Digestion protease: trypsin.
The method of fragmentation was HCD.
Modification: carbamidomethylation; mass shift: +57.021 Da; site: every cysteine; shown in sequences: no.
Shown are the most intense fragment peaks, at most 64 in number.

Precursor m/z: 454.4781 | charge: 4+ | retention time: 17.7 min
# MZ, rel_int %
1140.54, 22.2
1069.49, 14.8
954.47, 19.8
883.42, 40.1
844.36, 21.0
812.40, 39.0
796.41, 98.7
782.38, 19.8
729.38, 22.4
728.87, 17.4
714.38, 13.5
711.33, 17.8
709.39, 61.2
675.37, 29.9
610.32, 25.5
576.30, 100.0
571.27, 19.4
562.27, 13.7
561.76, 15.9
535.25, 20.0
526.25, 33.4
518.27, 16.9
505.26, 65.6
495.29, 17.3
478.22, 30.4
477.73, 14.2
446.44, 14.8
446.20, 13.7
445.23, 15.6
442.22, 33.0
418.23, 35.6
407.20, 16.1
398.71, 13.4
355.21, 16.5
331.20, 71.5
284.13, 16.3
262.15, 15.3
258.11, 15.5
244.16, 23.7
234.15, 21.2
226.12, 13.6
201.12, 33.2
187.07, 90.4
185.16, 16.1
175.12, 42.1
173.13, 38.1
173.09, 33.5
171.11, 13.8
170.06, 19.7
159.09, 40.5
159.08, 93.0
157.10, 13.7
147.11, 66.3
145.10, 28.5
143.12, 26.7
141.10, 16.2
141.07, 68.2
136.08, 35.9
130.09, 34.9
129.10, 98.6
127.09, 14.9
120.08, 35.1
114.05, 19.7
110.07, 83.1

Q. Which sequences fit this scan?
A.
- GEATAERPGEAAVASSPSK (0.99)

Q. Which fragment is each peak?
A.
129.10: y1-H2O
130.09: y1-NH3
147.11: y1
157.10: y3-H2O 2+
159.08: a2
187.07: b2
234.15: y2
258.11: b3
284.13: PGE internal
331.20: y3
418.23: y4
505.26: y5
526.25: b11-H2O 2+
535.25: b11 2+
561.76: b12-H2O 2+
576.30: y6
675.37: y7
728.87: y15 2+
729.38: y8-NH3
782.38: b17-H2O 2+
812.40: b8
1069.49: b11
1140.54: b12

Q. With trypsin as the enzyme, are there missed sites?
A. None were missed.